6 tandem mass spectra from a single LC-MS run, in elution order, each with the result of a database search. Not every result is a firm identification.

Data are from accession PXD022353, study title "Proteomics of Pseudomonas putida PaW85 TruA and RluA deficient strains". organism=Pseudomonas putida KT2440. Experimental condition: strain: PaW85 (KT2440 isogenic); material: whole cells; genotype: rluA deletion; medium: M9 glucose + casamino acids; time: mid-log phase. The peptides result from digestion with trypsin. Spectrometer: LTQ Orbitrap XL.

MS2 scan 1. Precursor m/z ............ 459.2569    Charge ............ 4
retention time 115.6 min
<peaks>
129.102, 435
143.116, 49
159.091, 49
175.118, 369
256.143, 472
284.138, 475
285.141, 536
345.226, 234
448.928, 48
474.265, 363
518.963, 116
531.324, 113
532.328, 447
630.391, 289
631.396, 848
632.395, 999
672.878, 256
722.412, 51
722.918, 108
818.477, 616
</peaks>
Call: FNQVSLRAEVSKEVAR as its M+1 isotope [high]
Peak assignments: 175.118 y1; 474.265 y4; 672.878 y12 2+; 345.226 y3; 722.918 y13 2+ M+1; 722.412 y13 2+; 448.928 y12 3+

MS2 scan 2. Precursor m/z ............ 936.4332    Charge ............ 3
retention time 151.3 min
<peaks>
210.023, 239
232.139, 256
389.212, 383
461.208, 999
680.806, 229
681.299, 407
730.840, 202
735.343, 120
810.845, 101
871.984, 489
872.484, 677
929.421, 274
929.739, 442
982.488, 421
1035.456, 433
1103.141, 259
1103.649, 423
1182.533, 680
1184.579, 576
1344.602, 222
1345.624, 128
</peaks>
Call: FTVYKTNQPVMDQAFDNASC[+57.0215]VAGNK as its M+2 isotope [very low]; or FTVYKTNQPVMDQ[+0.9840]AFDNASC[+57.0215]VAGNK as its M+1 isotope [very low]
Either deamidation, or the instrument picked a heavier isotope.
Peak assignments, taking the likeliest candidate: 1182.533 y11; 1035.456 y10; 982.488 b8; 389.212 y4; 735.343 y7

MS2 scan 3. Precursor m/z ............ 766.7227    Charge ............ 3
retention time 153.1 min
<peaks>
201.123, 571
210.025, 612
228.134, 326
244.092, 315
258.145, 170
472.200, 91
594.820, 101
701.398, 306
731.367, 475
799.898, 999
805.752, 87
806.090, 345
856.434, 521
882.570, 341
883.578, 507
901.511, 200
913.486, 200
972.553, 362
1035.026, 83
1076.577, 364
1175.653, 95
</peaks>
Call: DLNELLHSADVDRDKEALSR as its M+2 isotope [high]
Peak assignments: 799.898 y14 2+; 201.123 a2; 856.434 y15 2+; 731.367 y13 2+; 594.820 y10 2+; 472.200 b4

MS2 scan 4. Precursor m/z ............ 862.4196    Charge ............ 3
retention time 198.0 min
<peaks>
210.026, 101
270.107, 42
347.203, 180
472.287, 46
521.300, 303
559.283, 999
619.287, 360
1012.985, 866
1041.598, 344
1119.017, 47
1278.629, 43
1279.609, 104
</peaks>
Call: ARFEFRWEDQFNLGLDPDTAR as its M+2 isotope [low]
Peak assignments: 559.283 y5; 1012.985 b16 2+; 619.287 b9 2+; 347.203 y3; 1119.017 b18 2+

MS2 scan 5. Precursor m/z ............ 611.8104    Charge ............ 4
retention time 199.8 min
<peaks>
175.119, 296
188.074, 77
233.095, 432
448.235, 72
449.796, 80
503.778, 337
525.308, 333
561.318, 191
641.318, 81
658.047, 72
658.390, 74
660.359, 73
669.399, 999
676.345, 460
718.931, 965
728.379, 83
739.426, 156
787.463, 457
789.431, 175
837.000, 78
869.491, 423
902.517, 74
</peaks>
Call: MEGVFDVQRDHVQLLDLAMAR as its M+1 isotope [high]
Peak assignments: 676.345 y6; 233.095 a2; 175.119 y1; 561.318 y5; 789.431 y7; 728.379 y19 3+; 902.517 y8; 448.235 y4

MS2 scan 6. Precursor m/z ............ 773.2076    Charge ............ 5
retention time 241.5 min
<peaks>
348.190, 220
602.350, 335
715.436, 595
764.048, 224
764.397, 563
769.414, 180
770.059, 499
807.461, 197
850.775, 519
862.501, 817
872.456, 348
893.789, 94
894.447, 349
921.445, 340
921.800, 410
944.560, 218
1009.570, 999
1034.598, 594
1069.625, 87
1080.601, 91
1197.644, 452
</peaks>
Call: RVAELAESKDVDGIVITHGTDTLEETAFFLNLVEK as its M+2 isotope [high]
Peak assignments: 1009.570 y8; 862.501 y7; 715.436 y6; 850.775 b24 3+; 770.059 b22 3+; 602.350 y5; 769.414 b7; 893.789 b25 3+; 1080.601 y9